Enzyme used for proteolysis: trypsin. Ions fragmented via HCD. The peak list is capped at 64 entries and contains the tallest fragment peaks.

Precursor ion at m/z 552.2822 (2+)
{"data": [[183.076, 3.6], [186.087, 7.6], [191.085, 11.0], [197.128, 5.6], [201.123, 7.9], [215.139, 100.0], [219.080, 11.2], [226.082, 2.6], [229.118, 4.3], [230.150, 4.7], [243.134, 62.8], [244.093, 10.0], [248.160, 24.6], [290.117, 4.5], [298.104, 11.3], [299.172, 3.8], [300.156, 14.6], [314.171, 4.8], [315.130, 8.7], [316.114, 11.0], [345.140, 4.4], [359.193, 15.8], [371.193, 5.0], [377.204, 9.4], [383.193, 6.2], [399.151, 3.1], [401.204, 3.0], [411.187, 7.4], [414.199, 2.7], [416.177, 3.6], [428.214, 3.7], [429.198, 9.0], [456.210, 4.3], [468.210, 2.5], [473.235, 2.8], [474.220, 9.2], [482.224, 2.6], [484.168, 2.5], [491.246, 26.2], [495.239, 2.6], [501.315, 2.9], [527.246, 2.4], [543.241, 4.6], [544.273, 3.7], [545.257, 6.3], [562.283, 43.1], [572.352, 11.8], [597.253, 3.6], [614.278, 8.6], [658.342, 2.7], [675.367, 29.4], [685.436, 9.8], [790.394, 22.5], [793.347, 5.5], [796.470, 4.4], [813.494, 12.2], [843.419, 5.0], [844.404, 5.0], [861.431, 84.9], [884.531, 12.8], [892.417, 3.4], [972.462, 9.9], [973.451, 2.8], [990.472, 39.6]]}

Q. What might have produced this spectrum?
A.
1. IEADIANETK (confidence 0.99)

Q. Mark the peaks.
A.
y2+: 248.160
y3+: 377.204
y4+: 491.246
y5+: 562.283
y6+: 675.367
y7+: 790.394
y8+: 861.431
y9+: 990.472
b2+: 243.134
b3+: 314.171
b4+: 429.198
y2-H2O+: 230.150
y3-H2O+: 359.193
y4-H2O+: 473.235
y4-NH3+: 474.220
y5-H2O+: 544.273
y5-NH3+: 545.257
y6-NH3+: 658.342
y8-H2O+: 843.419
y8-NH3+: 844.404
y9-H2O+: 972.462
y9-NH3+: 973.451
b4-H2O+: 411.187
a2+: 215.139
a4+: 401.204
AN internal: 186.087
DI-CO internal: 201.123
NE-H2O internal: 226.082
DI internal: 229.118
NE internal: 244.093
EAD-H2O internal: 298.104
IAN internal: 299.172
ADI internal: 300.156
ANE internal: 315.130
EAD internal: 316.114
NET internal: 345.140
ADIA internal: 371.193
DIAN internal: 414.199
ANET internal: 416.177
IANE internal: 428.214

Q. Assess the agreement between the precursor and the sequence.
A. Error -0.7 ppm vs. calculated m/z 552.2826.

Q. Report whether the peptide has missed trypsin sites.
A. No.

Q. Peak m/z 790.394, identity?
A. m/z 790.394 is identified as y7+, representing the last 7 residues (DIANETK), charge 1+.